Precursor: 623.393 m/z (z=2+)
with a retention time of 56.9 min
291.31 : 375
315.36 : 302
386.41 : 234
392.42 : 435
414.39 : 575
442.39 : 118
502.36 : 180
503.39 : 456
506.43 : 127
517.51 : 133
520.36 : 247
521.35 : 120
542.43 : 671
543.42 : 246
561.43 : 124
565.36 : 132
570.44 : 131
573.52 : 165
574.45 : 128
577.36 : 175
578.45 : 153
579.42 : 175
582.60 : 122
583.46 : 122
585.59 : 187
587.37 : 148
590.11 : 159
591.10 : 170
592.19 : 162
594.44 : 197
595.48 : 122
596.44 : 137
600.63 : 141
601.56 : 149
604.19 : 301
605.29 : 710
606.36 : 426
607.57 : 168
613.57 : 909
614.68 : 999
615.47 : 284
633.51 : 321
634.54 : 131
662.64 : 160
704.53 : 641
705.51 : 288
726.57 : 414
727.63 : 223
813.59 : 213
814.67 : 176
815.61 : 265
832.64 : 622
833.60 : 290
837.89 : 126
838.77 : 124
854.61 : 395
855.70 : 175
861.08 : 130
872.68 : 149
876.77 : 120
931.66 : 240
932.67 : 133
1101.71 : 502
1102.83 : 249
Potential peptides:
1. [+144.1021]-GLVQALQTK[+144.1021] (prob. 99%)
Formula: C50[13C]6H100N14[15N]2O15 | Monoisotopic mass: 1244.7696 Da | Share of listed intensity explained: 58% | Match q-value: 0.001 | Protein: Fatty acid synthase (FASN, P49327) | Protein's organism: Homo sapiens | Observed mass: 1244.771 Da
Fragment ions: 291.31 = y1; 315.36 = b2; 386.41 = a3; 392.42 = y2; 414.39 = b3; 502.36 = y3-H2O; 503.39 = y3-NH3; 520.36 = y3; 542.43 = b4; 543.42 = b4 M+1; 596.44 = b5-NH3; 613.57 = b5; 614.68 = parent-H2O^2; 633.51 = y4; 634.54 = y4 M+1; 704.53 = y5; 705.51 = y5 M+1; 726.57 = b6; 727.63 = b6 M+1; 815.61 = y6-NH3; 832.64 = y6; 833.60 = y6 M+1; 854.61 = b7; 855.70 = b7 M+1; 931.66 = y7; 932.67 = y7 M+1

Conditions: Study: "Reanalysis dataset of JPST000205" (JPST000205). The biological source of the sample is Homo sapiens. Sample details: strain: HCT116; material: cells; health: colorectal cancer; itraq mix: metastatic clone (116, 117) vs non-metastatic parent clone (114, 115). Protease used: trypsin. Acquisition instrument: LTQ Orbitrap Velos. Low-resolution MS/MS; allow 0.5 m/z on fragment masses.